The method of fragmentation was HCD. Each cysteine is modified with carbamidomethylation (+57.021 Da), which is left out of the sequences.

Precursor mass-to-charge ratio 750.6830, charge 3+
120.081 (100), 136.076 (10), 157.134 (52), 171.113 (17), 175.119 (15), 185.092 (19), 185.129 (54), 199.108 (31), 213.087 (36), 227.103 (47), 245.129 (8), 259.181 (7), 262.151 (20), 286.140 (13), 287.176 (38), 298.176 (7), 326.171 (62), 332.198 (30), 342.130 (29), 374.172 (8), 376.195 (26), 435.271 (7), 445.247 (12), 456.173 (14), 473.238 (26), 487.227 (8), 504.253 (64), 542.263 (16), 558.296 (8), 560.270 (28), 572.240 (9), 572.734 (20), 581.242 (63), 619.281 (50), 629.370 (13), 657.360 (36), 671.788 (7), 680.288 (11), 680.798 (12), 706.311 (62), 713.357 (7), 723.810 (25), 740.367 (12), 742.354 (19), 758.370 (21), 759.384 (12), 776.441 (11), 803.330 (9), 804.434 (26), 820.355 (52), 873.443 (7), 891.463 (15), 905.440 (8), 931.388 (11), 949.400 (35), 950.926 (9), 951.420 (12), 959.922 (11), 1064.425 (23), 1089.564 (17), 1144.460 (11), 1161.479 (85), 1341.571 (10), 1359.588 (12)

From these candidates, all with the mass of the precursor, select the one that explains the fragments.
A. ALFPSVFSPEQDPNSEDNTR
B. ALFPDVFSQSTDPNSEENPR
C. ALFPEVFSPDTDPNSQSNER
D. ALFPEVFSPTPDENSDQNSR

Candidate D, ALFPEVFSPTPDENSDQNSR.

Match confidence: 99%
Assigned peaks:
120.081: F immonium
157.134: a2
171.113: int(PT-CO)
175.119: y1
185.092: int(SP)
185.129: b2
199.108: int(PT)
213.087: int(PD)
227.103: int(PE)
245.129: int(FP)
262.151: y2
286.140: int(SPT)
326.171: int(PEV)
332.198: b3
342.130: int(PDE)
374.172: int(FPE)
376.195: y3
456.173: int(PDEN)
473.238: int(FPEV)
487.227: y4-NH3
504.253: y4
558.296: b5
560.270: int(PEVFS)
572.240: y10-H2O 2+
572.734: y10-NH3 2+
581.242: y10 2+
619.281: y5
629.370: a6
657.360: b6
680.288: y12 2+
706.311: y6
723.810: y13 2+
803.330: y7-NH3
804.434: b7
820.355: y7
891.463: b8
931.388: y8-H2O
949.400: y8
950.926: y17-H2O 2+
951.420: y17-NH3 2+
959.922: y17 2+
1064.425: y9
1089.564: b10
1144.460: y10-NH3
1161.479: y10
1341.571: y12-H2O
1359.588: y12